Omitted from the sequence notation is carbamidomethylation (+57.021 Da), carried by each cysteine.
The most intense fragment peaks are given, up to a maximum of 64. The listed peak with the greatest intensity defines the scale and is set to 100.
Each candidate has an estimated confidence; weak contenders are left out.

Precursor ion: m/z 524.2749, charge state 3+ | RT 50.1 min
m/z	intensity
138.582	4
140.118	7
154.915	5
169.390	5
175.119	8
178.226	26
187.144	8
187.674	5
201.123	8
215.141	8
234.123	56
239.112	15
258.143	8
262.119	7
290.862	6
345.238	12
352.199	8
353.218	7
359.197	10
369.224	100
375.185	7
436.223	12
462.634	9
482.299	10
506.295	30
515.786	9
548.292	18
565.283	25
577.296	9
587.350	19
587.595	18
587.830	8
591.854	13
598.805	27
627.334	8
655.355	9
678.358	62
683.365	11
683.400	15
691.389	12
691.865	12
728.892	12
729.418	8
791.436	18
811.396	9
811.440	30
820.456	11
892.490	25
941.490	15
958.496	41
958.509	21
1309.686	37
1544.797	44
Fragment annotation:
y3 369.224
a2 234.123
y11 1309.686
y7 811.440
y10^2 598.805
y8 958.509
y9^2 548.292
y8-17 941.490
y12^2 728.892
y11^2 655.355
y1 175.119
y3-17 352.199
b2 262.119
Leading candidate: NFLTHFQSNLPPR, probability 0.99
Modified residues: none | Chemical formula: C72H107N21O19 | Error: -1.5 ppm | Backbone bonds with an ion: 8 of 12 | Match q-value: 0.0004 | Protein match: LP18708p (nocte, Q9W2U7) | Observed mass: 1569.803 Da | Residues the ladder does not order: Q7-L10
Looks chimeric with: GVTILEFNR (2+, m/z 524.79): b3 258.143, y5 678.358, y6 791.436, y7 892.490

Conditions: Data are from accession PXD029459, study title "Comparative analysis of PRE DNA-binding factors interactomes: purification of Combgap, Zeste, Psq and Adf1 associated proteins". Organism: Drosophila melanogaster. Cleavage enzyme: trypsin. MS used: Orbitrap Fusion Lumos.